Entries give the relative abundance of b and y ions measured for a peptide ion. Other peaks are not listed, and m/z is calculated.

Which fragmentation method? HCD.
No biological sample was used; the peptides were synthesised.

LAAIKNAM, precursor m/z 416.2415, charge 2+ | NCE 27
150.058 | 15 y1; 185.128 | 80 b2;
221.095 | 3 y2; 256.166 | 18 b3;
324.181 | 3 y6(2+); 335.138 | 5 y3;
359.699 | 1 y7(2+); 369.250 | 2 b4;
463.233 | 53 y4; 576.317 | 29 y5;
611.388 | 3 b6; 647.354 | 100 y6;
682.425 | 8 b7; 718.392 | 56 y7

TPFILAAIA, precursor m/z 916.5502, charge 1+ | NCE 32
199.108 | 14 b2; 346.176 | 100 b3;
459.260 | 82 b4; 572.344 | 47 b5;
643.381 | 55 b6; 714.419 | 50 b7

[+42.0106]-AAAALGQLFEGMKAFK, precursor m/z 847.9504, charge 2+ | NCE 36
147.113 | 18 y1; 185.092 | 43 b2;
256.129 | 100 b3; 294.181 | 7 y2;
327.166 | 76 b4; 365.218 | 6 y3;
440.250 | 15 b5; 493.313 | 5 y4;
497.272 | 6 b6; 628.329 | 5 y11(2+);
681.375 | 15 y6; 738.414 | 5 b8;
810.418 | 6 y7; 957.486 | 15 y8;
1070.570 | 11 y9; 1198.629 | 5 y10;
1255.650 | 24 y11; 1368.734 | 14 y12;
1439.771 | 4 y13

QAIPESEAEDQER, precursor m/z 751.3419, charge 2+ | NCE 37
175.119 | 11 y1; 200.103 | 49 b2;
304.162 | 2 y2; 313.187 | 37 b3;
432.220 | 30 y3; 547.247 | 9 y4;
595.252 | 8 y10(2+); 676.290 | 5 y5;
747.327 | 17 y6; 876.369 | 6 y7;
963.401 | 31 y8; 1092.444 | 13 y9;
1189.497 | 100 y10; 1302.581 | 5 y11

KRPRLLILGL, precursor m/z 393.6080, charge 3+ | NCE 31
132.102 | 35 y1; 189.123 | 29 y2;
269.682 | 4 b4(2+); 285.203 | 2 b2;
326.224 | 3 b5(2+); 382.766 | 24 b6(2+);
439.308 | 57 b7(2+); 495.850 | 38 b8(2+);
524.361 | 100 b9(2+); 764.525 | 2 b6;
877.609 | 3 b7

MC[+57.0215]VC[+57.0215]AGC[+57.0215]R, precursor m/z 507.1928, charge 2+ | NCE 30
175.119 | 4 y1; 232.108 | 11 y4(2+);
292.078 | 53 b2; 312.123 | 3 y5(2+);
335.150 | 2 y2; 361.657 | 2 y6(2+);
391.147 | 9 b3; 392.171 | 14 y3;
441.673 | 12 y7(2+); 463.208 | 24 y4;
623.239 | 90 y5; 722.307 | 100 y6;
882.338 | 32 y7

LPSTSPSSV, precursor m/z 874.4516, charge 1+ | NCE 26
205.118 | 2 y2; 211.144 | 9 b2;
292.150 | 2 y3; 298.176 | 5 b3;
389.203 | 100 y4; 399.224 | 9 b4;
476.235 | 34 y5; 486.256 | 93 b5;
577.283 | 11 y6; 583.309 | 4 b6;
664.315 | 6 y7; 670.341 | 16 b7;
757.373 | 18 b8; 761.368 | 47 y8